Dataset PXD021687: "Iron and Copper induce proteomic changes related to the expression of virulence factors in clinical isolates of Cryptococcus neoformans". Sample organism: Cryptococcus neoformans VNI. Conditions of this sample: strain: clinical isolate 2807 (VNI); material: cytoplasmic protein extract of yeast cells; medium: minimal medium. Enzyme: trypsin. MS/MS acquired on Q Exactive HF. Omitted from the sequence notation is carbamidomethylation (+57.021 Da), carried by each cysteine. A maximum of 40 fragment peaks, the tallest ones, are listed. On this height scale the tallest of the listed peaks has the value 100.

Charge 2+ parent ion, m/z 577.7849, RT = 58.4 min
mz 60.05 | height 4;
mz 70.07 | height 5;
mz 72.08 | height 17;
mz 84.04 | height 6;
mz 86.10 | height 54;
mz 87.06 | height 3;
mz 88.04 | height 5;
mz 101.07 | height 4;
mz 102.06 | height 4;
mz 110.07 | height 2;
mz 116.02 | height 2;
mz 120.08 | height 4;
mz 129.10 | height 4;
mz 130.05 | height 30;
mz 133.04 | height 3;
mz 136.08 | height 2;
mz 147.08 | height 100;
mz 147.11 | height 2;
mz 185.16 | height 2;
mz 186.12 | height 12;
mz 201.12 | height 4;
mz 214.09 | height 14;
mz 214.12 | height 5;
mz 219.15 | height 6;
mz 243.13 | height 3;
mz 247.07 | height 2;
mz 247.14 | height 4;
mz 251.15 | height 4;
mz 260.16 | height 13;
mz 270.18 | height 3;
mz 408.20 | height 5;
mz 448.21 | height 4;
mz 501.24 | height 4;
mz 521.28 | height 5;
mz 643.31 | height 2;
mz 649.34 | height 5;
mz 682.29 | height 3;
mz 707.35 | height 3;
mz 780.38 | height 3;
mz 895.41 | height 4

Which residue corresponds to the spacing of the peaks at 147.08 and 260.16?
The distance between the peaks is 113.08, which fits the residue mass of leucine or isoleucine (L/I), 113.08.

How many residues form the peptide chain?
Number of residues: 10.

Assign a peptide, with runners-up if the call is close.
NVGHIQMDIQ
Assignment confidence: 99%

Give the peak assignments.
V immonium (72.08) | Q-17 immonium (84.04) | L/I immonium (86.10) | a1 (87.06) | D immonium (88.04) | Q immonium (101.07) | H immonium (110.07) | y1-17 (130.05) | y1 (147.08) | a2 (186.12) | b2 (214.12) | y2-17 (243.13) | internal-MD (247.07) | internal-HI (251.15) | y2 (260.16) | b4 (408.20) | b8^2+ (448.21) | b5 (521.28) | b6 (649.34) | b7 (780.38) | b8 (895.41)